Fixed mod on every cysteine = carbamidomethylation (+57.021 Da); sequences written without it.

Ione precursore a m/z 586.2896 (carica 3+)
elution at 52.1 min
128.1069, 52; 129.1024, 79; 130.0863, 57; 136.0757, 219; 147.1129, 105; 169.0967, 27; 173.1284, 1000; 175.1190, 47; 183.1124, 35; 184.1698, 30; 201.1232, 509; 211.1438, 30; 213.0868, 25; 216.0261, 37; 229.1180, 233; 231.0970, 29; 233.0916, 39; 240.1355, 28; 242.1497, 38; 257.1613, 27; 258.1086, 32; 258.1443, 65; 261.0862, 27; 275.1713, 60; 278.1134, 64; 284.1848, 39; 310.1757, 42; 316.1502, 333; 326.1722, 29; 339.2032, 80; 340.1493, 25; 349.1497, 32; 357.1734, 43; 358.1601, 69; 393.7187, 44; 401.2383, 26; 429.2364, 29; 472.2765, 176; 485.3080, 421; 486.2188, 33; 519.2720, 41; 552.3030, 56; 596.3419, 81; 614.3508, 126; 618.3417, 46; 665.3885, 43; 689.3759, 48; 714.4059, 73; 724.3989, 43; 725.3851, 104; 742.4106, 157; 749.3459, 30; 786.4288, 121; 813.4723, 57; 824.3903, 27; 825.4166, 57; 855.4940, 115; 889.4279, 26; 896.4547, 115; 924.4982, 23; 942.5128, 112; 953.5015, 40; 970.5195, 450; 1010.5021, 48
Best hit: [Delta:H(2)C(2)]-AGDKDDITEPAVCALR - 0.35
Peak annotations: 175.1190 (y1+) | 519.2720 (y4+) | 618.3417 (y5+) | 689.3759 (y6+) | 786.4288 (y7+) | 393.7187 (y7++) | 486.2188 (b9++)

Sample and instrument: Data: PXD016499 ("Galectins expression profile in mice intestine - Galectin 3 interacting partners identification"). Organism(s): Mus musculus. Recorded for this sample: strain: C57BL/6; material: jejunum enterocytes. The protease here was trypsin. Precursors were fragmented using HCD.